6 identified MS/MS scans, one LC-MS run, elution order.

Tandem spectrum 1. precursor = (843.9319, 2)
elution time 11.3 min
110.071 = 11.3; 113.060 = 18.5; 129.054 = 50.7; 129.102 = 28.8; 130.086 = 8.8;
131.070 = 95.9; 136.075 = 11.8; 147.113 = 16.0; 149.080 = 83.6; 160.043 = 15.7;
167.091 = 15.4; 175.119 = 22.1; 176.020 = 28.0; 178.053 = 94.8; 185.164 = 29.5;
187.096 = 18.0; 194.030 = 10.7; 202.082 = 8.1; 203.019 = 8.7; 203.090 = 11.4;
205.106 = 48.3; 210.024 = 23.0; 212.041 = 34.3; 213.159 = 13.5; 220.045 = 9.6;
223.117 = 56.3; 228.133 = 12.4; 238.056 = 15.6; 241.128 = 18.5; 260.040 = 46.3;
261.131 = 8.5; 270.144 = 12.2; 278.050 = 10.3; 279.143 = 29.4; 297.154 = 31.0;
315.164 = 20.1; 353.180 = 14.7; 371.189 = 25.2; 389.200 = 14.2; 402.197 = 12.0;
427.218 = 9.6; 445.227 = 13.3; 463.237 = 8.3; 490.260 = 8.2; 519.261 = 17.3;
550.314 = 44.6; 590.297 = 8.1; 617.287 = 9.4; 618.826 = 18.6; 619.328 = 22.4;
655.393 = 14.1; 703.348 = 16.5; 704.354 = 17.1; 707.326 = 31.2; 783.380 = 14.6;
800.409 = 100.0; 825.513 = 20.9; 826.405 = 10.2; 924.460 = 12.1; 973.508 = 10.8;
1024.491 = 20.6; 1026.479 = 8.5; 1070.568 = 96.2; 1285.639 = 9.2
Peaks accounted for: 129.102 y1-H2O, 130.086 y1-NH3, 147.113 y1, 270.144 b3-H2O, 402.197 b4, 617.287 b6, 800.409 y14++, 973.508 y8, 1070.568 y9, 1285.639 y11
Peptide matches:
1) SSLNSQPPTEEKEIK: high, 90%

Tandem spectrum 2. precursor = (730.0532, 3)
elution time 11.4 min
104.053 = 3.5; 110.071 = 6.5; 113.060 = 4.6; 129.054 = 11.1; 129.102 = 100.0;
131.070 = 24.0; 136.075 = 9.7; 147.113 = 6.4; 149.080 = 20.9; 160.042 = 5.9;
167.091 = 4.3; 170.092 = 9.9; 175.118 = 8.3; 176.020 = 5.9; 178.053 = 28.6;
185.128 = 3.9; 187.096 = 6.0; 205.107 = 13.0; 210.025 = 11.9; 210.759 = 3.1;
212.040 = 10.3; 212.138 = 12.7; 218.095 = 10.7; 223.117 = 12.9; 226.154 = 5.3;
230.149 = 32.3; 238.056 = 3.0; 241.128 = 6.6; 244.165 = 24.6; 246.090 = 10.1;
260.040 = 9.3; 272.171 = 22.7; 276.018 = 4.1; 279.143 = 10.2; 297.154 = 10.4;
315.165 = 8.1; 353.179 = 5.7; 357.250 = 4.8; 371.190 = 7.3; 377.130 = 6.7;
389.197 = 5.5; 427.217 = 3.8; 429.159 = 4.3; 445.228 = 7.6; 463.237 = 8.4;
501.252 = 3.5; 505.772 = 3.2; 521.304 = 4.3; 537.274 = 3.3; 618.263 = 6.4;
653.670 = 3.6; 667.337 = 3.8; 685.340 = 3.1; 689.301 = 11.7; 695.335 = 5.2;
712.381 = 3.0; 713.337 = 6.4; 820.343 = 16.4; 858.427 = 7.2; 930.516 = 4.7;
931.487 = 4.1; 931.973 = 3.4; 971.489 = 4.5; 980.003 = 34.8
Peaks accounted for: 129.102 y1-H2O, 147.113 y1, 212.138 b2-H2O, 226.154 y2-H2O, 230.149 b2, 244.165 y2, 357.250 y3, 429.159 int PSED, 521.304 y10-NH3++, 653.670 y19+++, 858.427 b8, 930.516 y9, 931.487 y18++, 971.489 y19-NH3++, 980.003 y19++
Peptide matches:
1) TKPSEDSLSGQKGDSVSKLPK: high, 90%

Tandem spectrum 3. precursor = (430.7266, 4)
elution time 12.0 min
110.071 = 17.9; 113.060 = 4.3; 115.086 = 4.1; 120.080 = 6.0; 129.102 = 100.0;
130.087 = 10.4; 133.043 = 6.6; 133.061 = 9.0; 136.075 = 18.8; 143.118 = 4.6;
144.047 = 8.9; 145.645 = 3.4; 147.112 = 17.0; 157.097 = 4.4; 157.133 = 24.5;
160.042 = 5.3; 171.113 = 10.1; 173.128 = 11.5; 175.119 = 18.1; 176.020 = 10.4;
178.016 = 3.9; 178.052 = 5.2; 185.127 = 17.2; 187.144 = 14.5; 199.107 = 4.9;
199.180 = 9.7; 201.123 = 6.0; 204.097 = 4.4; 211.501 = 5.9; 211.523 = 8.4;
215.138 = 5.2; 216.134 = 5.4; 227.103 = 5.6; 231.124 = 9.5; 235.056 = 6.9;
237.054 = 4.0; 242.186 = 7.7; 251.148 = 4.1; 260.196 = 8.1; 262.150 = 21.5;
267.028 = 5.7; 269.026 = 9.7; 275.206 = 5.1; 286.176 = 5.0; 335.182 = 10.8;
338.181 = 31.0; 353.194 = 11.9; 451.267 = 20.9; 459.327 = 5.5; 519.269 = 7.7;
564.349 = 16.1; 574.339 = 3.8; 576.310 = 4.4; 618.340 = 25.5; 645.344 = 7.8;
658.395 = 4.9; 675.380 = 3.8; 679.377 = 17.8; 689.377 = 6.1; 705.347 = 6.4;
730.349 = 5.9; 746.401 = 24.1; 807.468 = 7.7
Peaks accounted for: 110.071 Imm-H, 133.043 Imm-C(cam), 136.075 Imm-Y, 175.119 y1, 199.107 b2-NH3, 216.134 b2, 335.182 b3-H2O, 338.181 y2, 353.194 b3, 451.267 y3, 564.349 y4, 679.377 y5, 807.468 y6
Peptide matches:
1) SKHLTGEC[Carbamidomethyl]KDLIYR: very high, 99%

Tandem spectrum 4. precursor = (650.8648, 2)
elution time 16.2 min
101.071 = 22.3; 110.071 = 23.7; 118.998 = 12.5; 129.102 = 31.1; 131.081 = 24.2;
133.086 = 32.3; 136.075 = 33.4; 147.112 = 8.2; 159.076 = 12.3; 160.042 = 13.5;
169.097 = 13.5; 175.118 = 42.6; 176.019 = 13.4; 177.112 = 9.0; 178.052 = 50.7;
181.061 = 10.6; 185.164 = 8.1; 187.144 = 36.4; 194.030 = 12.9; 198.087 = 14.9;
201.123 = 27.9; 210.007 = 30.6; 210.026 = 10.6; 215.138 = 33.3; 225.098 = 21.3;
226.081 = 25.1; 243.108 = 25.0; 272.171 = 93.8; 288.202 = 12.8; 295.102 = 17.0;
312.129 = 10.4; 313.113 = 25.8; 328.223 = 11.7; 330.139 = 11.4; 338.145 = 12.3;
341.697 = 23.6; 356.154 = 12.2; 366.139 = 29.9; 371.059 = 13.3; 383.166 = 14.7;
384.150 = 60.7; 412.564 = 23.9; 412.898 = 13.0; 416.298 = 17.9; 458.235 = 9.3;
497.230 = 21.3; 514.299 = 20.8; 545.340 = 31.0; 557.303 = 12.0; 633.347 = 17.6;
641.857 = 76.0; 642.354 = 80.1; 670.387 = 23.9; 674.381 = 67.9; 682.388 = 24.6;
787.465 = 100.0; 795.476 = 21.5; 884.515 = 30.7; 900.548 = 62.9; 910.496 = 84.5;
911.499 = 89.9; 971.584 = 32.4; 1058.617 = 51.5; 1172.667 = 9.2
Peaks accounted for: 101.071 a1, 131.081 int SA-CO, 159.076 int SA, 175.118 y1, 225.098 b2-H2O, 226.081 b2-NH3, 243.108 b2, 288.202 y2, 312.129 b3-H2O, 313.113 b3-NH3, 330.139 b3, 383.166 b4-H2O, 384.150 b4-NH3, 416.298 y3, 497.230 b5-NH3, 545.340 y4, 641.857 prec-H2O++, 642.354 prec-NH3++, 674.381 y5, 787.465 y6, 900.548 y7, 971.584 y8, 1058.617 y9, 1172.667 y10
Peptide matches:
1) QNSALLEEKLR: very high, 99%

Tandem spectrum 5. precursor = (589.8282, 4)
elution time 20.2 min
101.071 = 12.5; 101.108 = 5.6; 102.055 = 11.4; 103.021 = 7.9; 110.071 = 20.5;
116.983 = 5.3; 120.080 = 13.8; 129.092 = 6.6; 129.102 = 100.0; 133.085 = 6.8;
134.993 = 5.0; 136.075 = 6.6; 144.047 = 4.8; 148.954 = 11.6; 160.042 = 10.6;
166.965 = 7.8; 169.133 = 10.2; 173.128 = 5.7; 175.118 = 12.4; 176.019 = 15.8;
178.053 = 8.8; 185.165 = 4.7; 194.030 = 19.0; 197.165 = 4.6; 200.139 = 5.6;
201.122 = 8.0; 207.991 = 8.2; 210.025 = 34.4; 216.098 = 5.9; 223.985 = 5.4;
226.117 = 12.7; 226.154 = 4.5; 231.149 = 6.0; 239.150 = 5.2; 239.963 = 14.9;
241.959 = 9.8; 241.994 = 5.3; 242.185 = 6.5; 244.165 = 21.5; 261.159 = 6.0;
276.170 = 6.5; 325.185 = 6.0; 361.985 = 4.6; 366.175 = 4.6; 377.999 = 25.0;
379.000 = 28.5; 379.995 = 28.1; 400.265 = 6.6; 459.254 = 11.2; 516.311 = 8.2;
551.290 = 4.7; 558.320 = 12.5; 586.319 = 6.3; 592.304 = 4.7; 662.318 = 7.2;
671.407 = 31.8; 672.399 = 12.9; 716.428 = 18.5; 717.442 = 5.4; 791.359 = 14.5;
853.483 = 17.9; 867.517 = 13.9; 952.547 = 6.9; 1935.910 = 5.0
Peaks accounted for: 101.071 Imm-Q, 101.108 a1, 102.055 Imm-E, 120.080 b2-H2O++, 129.102 y1-H2O, 136.075 Imm-Y, 226.154 y2-H2O, 239.150 b2-H2O, 244.165 y2, 459.254 y4, 558.320 y5, 662.318 b5, 671.407 y6, 791.359 b6, 867.517 y8
Peptide matches:
1) KQYNQEITDLKQPVLVSQPK: high, 90%

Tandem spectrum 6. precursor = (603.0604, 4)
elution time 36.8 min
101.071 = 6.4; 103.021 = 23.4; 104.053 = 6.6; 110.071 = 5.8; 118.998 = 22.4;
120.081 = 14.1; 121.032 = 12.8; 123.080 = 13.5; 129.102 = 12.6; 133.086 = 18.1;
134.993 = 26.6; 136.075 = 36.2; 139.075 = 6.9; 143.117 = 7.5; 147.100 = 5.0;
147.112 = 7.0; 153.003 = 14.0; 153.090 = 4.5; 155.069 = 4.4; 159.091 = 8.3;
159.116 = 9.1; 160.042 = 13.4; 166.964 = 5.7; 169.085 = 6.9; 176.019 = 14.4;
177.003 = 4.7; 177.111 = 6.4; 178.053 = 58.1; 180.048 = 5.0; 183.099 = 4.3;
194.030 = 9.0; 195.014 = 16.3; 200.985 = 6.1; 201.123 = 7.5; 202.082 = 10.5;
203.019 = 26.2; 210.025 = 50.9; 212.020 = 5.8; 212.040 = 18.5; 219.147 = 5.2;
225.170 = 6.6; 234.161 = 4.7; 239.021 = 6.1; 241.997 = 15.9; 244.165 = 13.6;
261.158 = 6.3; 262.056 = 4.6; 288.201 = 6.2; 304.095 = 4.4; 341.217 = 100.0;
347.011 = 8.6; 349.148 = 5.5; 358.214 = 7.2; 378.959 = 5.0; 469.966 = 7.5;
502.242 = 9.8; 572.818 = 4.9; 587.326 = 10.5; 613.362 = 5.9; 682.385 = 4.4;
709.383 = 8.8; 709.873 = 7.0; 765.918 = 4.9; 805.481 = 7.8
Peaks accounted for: 101.071 Imm-Q, 120.081 Imm-F, 129.102 y1-H2O, 136.075 Imm-Y, 147.112 y1, 159.091 Imm-W, 244.165 y2, 572.818 y10++, 613.362 y6, 709.383 y12++, 765.918 y13++
Peptide matches:
1) ASQDINSYLSWFQQKPGKSPK: high, 90%

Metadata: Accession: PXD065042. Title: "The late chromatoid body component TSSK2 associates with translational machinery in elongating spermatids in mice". The sample is from Mus musculus. Conditions of this sample: strain: C57BL/6; material: testis lysate; treatment: anti-TSSK2 immunoprecipitation; extract: co-immunoprecipitation on Protein G beads. Protein cleavage by trypsin. Fragmentation: HCD; instrument: Q Exactive HF.